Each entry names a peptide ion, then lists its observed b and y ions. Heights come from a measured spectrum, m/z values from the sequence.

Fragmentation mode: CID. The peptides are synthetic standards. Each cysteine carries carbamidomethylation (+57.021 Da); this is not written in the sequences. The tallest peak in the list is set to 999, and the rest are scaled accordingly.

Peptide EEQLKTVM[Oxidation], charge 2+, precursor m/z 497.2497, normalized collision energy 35
* MZ=166.053, rel=999, id=y1
* MZ=259.092, rel=184, id=b2
* MZ=265.122, rel=263, id=y2
* MZ=365.193, rel=53, id=b6++
* MZ=366.169, rel=762, id=y3
* MZ=368.207, rel=447, id=y6++
* MZ=387.151, rel=131, id=b3
* MZ=414.727, rel=158, id=b7++
* MZ=432.728, rel=131, id=y7++
* MZ=607.348, rel=973, id=y5
* MZ=628.330, rel=105, id=b5
* MZ=729.378, rel=53, id=b6
* MZ=735.407, rel=473, id=y6
* MZ=828.446, rel=421, id=b7

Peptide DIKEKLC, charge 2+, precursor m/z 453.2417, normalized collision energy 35
* MZ=179.048, rel=60, id=y1
* MZ=229.118, rel=20, id=b2
* MZ=292.133, rel=30, id=y2
* MZ=339.186, rel=400, id=y5++
* MZ=395.728, rel=999, id=y6++
* MZ=420.228, rel=30, id=y3
* MZ=486.256, rel=20, id=b4
* MZ=549.270, rel=200, id=y4
* MZ=614.351, rel=20, id=b5
* MZ=677.365, rel=220, id=y5
* MZ=727.435, rel=50, id=b6

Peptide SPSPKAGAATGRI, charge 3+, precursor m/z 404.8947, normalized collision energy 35
* MZ=185.092, rel=360, id=b2
* MZ=223.640, rel=60, id=y4++
* MZ=259.158, rel=60, id=y5++
* MZ=272.124, rel=60, id=b3
* MZ=313.169, rel=20, id=b7++
* MZ=345.224, rel=160, id=y3
* MZ=348.687, rel=80, id=b8++
* MZ=384.206, rel=180, id=b9++
* MZ=422.754, rel=50, id=y9++
* MZ=434.730, rel=60, id=b10++
* MZ=446.272, rel=240, id=y4
* MZ=463.241, rel=10, id=b11++
* MZ=471.280, rel=460, id=y10++
* MZ=497.272, rel=120, id=b5
* MZ=514.796, rel=999, id=y11++
* MZ=517.309, rel=80, id=y5
* MZ=541.291, rel=20, id=b12++
* MZ=563.322, rel=40, id=y12++
* MZ=568.309, rel=20, id=b6
* MZ=625.330, rel=20, id=b7
* MZ=645.368, rel=20, id=y7
* MZ=696.367, rel=60, id=b8
* MZ=716.405, rel=30, id=y8
* MZ=767.405, rel=30, id=b9

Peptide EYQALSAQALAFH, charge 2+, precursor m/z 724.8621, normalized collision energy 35
* MZ=293.113, rel=20, id=b2
* MZ=303.145, rel=90, id=y2
* MZ=374.182, rel=599, id=y3
* MZ=421.172, rel=50, id=b3
* MZ=487.266, rel=180, id=y4
* MZ=492.209, rel=90, id=b4
* MZ=558.303, rel=200, id=y5
* MZ=578.809, rel=140, id=y11++
* MZ=605.293, rel=260, id=b5
* MZ=660.341, rel=10, id=y12++
* MZ=686.362, rel=190, id=y6
* MZ=692.325, rel=140, id=b6
* MZ=757.399, rel=350, id=y7
* MZ=763.362, rel=60, id=b7
* MZ=844.431, rel=999, id=y8
* MZ=891.421, rel=80, id=b8
* MZ=957.515, rel=270, id=y9
* MZ=962.458, rel=130, id=b9
* MZ=1028.552, rel=240, id=y10
* MZ=1075.542, rel=559, id=b10
* MZ=1146.579, rel=70, id=b11
* MZ=1156.611, rel=30, id=y11
* MZ=1293.647, rel=50, id=b12

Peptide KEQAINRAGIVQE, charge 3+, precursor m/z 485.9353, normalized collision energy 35
* MZ=148.060, rel=86, id=y1
* MZ=258.145, rel=62, id=b2
* MZ=276.119, rel=74, id=y2
* MZ=375.187, rel=62, id=y3
* MZ=420.738, rel=37, id=b7++
* MZ=443.741, rel=25, id=y8++
* MZ=456.257, rel=37, id=b8++
* MZ=457.241, rel=25, id=b4
* MZ=541.309, rel=284, id=b10++
* MZ=570.325, rel=12, id=b5
* MZ=590.844, rel=715, id=b11++
* MZ=599.831, rel=37, id=y11++
* MZ=616.330, rel=74, id=y6
* MZ=654.873, rel=999, id=b12++
* MZ=664.352, rel=12, id=y12++

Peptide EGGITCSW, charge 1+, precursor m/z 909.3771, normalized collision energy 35
* MZ=292.129, rel=75, id=y2
* MZ=357.177, rel=37, id=b4
* MZ=452.160, rel=687, id=y3
* MZ=458.225, rel=125, id=b5
* MZ=553.208, rel=999, id=y4
* MZ=618.255, rel=500, id=b6
* MZ=666.292, rel=62, id=y5
* MZ=705.287, rel=774, id=b7
* MZ=723.313, rel=312, id=y6
* MZ=780.334, rel=37, id=y7

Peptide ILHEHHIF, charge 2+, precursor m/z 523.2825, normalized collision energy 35
* MZ=227.175, rel=30, id=b2
* MZ=279.170, rel=80, id=y2
* MZ=364.234, rel=70, id=b3
* MZ=384.201, rel=290, id=b6++
* MZ=410.198, rel=629, id=y6++
* MZ=416.229, rel=60, id=y3
* MZ=440.743, rel=999, id=b7++
* MZ=466.741, rel=210, id=y7++
* MZ=493.277, rel=70, id=b4
* MZ=553.288, rel=70, id=y4
* MZ=630.336, rel=50, id=b5
* MZ=682.331, rel=70, id=y5
* MZ=767.395, rel=250, id=b6
* MZ=819.390, rel=110, id=y6
* MZ=880.479, rel=10, id=b7

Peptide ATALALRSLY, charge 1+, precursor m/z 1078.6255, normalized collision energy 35
* MZ=357.213, rel=70, id=b4
* MZ=382.197, rel=50, id=y3
* MZ=428.250, rel=210, id=b5
* MZ=538.298, rel=120, id=y4
* MZ=541.334, rel=170, id=b6
* MZ=651.382, rel=150, id=y5
* MZ=697.436, rel=999, id=b7
* MZ=722.420, rel=140, id=y6
* MZ=784.468, rel=519, id=b8
* MZ=835.504, rel=130, id=y7
* MZ=897.552, rel=719, id=b9
* MZ=906.541, rel=160, id=y8
* MZ=1007.588, rel=30, id=y9

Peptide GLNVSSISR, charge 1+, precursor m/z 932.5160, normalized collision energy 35
* MZ=262.151, rel=94, id=y2
* MZ=285.156, rel=265, id=b3
* MZ=375.235, rel=484, id=y3
* MZ=384.224, rel=562, id=b4
* MZ=462.267, rel=640, id=y4
* MZ=471.256, rel=562, id=b5
* MZ=549.299, rel=999, id=y5
* MZ=558.288, rel=562, id=b6
* MZ=648.367, rel=983, id=y6
* MZ=671.372, rel=437, id=b7
* MZ=758.404, rel=375, id=b8
* MZ=762.410, rel=562, id=y7
* MZ=875.495, rel=94, id=y8

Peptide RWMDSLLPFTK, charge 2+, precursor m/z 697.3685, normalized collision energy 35
* MZ=248.160, rel=80, id=y2
* MZ=395.229, rel=30, id=y3
* MZ=474.228, rel=80, id=b3
* MZ=492.282, rel=589, id=y4
* MZ=500.258, rel=20, id=b8++
* MZ=589.255, rel=370, id=b4
* MZ=605.366, rel=40, id=y5
* MZ=624.316, rel=20, id=b10++
* MZ=676.287, rel=20, id=b5
* MZ=789.371, rel=100, id=b6
* MZ=805.482, rel=280, id=y7
* MZ=902.455, rel=999, id=b7
* MZ=920.509, rel=10, id=y8
* MZ=1146.576, rel=130, id=b9
* MZ=1237.629, rel=20, id=y10
* MZ=1247.624, rel=70, id=b10

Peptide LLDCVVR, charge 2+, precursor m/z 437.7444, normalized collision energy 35
* MZ=175.119, rel=30, id=y1
* MZ=227.175, rel=220, id=b2
* MZ=274.187, rel=40, id=y2
* MZ=324.660, rel=30, id=y5++
* MZ=342.202, rel=50, id=b3
* MZ=373.256, rel=30, id=y3
* MZ=381.202, rel=40, id=y6++
* MZ=533.286, rel=80, id=y4
* MZ=601.301, rel=20, id=b5
* MZ=648.313, rel=999, id=y5
* MZ=700.370, rel=40, id=b6
* MZ=761.397, rel=70, id=y6

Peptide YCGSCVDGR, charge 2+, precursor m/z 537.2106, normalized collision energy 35
* MZ=232.140, rel=100, id=y2
* MZ=324.101, rel=300, id=b2
* MZ=347.167, rel=70, id=y3
* MZ=381.123, rel=30, id=b3
* MZ=446.236, rel=60, id=y4
* MZ=455.679, rel=170, id=y8++
* MZ=468.155, rel=30, id=b4
* MZ=606.266, rel=80, id=y5
* MZ=628.185, rel=10, id=b5
* MZ=693.298, rel=70, id=y6
* MZ=727.254, rel=30, id=b6
* MZ=750.320, rel=999, id=y7
* MZ=842.281, rel=100, id=b7
* MZ=910.351, rel=40, id=y8

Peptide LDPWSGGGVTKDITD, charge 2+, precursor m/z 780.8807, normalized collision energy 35
* MZ=235.092, rel=30, id=y2
* MZ=348.177, rel=20, id=y3
* MZ=463.203, rel=20, id=y4
* MZ=512.250, rel=20, id=b4
* MZ=549.783, rel=50, id=b11++
* MZ=591.298, rel=90, id=y5
* MZ=599.282, rel=40, id=b5
* MZ=607.296, rel=90, id=b12++
* MZ=618.299, rel=10, id=y12++
* MZ=656.304, rel=60, id=b6
* MZ=663.838, rel=260, id=b13++
* MZ=666.825, rel=999, id=y13++
* MZ=692.346, rel=140, id=y6
* MZ=713.325, rel=120, id=b7
* MZ=714.362, rel=480, id=b14++
* MZ=724.339, rel=90, id=y14++
* MZ=848.436, rel=20, id=y8
* MZ=869.415, rel=60, id=b9
* MZ=905.457, rel=20, id=y9
* MZ=962.479, rel=70, id=y10
* MZ=970.463, rel=30, id=b10
* MZ=1049.511, rel=60, id=y11
* MZ=1098.558, rel=70, id=b11
* MZ=1213.585, rel=60, id=b12
* MZ=1326.669, rel=180, id=b13
* MZ=1332.643, rel=20, id=y13

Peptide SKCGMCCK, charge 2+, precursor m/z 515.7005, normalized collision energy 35
* MZ=216.134, rel=180, id=b2
* MZ=217.097, rel=10, id=b4++
* MZ=307.143, rel=40, id=y2
* MZ=376.165, rel=120, id=b3
* MZ=408.137, rel=30, id=y6++
* MZ=433.186, rel=70, id=b4
* MZ=467.174, rel=150, id=y3
* MZ=472.184, rel=110, id=y7++
* MZ=564.227, rel=50, id=b5
* MZ=598.215, rel=40, id=y4
* MZ=655.236, rel=410, id=y5
* MZ=724.258, rel=60, id=b6
* MZ=815.267, rel=999, id=y6
* MZ=884.288, rel=60, id=b7